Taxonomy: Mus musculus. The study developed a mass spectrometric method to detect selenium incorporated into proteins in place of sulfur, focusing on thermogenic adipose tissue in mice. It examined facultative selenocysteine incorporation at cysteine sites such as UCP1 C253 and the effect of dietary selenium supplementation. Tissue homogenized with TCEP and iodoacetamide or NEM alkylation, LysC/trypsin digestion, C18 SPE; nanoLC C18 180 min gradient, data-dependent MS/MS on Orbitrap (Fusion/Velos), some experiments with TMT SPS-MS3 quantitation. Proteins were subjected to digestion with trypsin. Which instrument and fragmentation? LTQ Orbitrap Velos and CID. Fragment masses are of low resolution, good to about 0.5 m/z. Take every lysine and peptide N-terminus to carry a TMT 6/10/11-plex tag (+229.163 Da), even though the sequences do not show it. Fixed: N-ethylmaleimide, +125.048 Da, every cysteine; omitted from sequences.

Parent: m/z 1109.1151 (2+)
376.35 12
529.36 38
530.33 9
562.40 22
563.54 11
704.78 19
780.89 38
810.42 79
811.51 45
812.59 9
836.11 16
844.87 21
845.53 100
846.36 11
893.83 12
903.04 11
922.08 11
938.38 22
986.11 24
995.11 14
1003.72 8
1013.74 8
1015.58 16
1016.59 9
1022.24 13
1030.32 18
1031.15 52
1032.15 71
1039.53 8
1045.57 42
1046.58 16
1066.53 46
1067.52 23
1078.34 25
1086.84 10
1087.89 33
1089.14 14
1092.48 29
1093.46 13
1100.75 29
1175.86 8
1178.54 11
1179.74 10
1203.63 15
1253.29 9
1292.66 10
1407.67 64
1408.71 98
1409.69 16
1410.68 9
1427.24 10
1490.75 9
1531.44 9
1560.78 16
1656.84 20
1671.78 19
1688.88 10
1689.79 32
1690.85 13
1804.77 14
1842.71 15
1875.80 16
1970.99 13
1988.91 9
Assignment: IADEKYNDTFWK
Reliability: 0.99
Modified residues: only the fixed ones
Elemental formula: C95[13C]12H160N19[15N]3O28
Calculated monoisotopic mass: 2216.2086 Da
Share of listed intensity explained: 31%
Bond coverage: 9 of 11
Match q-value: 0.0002
Protein: Endoplasmin (Hsp90b1, P08113)
Residues: 475-486
Annotation:
376.35	y1
529.36	b3
530.33	b3 isotope
562.40	y2
780.89	y8++
810.42	y4
811.51	y4 isotope
836.11	y9-H2O++
844.87	y9++
938.38	y11++
1015.58	b5
1016.59	b5 isotope
1039.53	y6
1178.54	b6
1292.66	b7
1407.67	b8
1490.75	b9-H2O
1671.78	y9-NH3
1688.88	y9